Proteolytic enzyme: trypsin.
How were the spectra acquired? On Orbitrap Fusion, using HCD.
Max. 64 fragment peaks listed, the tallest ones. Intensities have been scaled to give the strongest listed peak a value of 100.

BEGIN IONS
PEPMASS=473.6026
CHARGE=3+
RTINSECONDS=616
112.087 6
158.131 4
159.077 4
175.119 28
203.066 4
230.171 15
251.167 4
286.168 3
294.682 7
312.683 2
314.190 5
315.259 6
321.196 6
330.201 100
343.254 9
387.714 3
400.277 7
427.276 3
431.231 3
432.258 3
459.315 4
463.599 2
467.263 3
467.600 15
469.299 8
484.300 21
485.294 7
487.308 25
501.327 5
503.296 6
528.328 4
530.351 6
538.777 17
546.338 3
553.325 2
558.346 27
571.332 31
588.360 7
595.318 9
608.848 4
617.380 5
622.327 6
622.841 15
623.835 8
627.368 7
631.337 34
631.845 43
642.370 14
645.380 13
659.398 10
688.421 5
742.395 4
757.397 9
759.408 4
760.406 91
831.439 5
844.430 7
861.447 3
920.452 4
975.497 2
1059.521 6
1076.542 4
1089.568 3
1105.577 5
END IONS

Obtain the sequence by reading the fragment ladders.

The precursor at m/z 473.6026, charge 3+, has a neutral mass of 1417.786 Da.

y series, read from the C-terminus, starting from water plus a proton (19.018):
y1 175.119: +156.101 = R
y? 503.296: +328.177 = a stretch that the mass alone does not identify
y? 659.398: +156.102 = R
y? 831.439: +172.041 = a gap consistent with D + G
y? 975.497: +144.058 = a gap consistent with G + S
y? 1076.542: +101.045 = T
Gap between the last y ion and the whole peptide (MH+): 342.25 = L/I with the terminal +229.16

b ladder, starting at 1.007 for a proton, read from the N-terminus:
b1 343.254: +342.247 = L/I with the terminal +229.16
b3 501.327: +158.073 = a gap consistent with A + S, or G + T
b4 588.360: +87.033 = S
b5 645.380: +57.020 = G
b6 760.406: +115.026 = D

From b 501.327, y 975.497 and the neutral mass: 57.02 = G

That gives (+229.16)-LTGSGDR{328.177}R; these steps do not settle the rest. L is written for L/I.

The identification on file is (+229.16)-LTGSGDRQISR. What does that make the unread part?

328.177: QIS, 328.175 by calculation
Calculated mass 1417.784 Da; observed 1417.786 Da.

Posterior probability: 99%
Labelled peaks:
- 112.087: imm R-NH3
- 159.077: internal TG
- 175.119: y1
- 230.171: whole tag
- 315.259: a1
- 321.196: y5-H2O²⁺
- 330.201: y5²⁺
- 343.254: b1
- 387.714: y6²⁺
- 467.600: parent-H2O³⁺
- 501.327: b3
- 503.296: y4
- 538.777: y10²⁺
- 588.360: b4
- 617.380: a5
- 622.841: b10²⁺
- 627.368: b5-H2O
- 642.370: y5-NH3
- 645.380: b5
- 659.398: y5
- 742.395: b6-H2O
- 757.397: y6-NH3
- 760.406: b6
- 831.439: y7
- 975.497: y9
- 1059.521: y10-NH3
- 1076.542: y10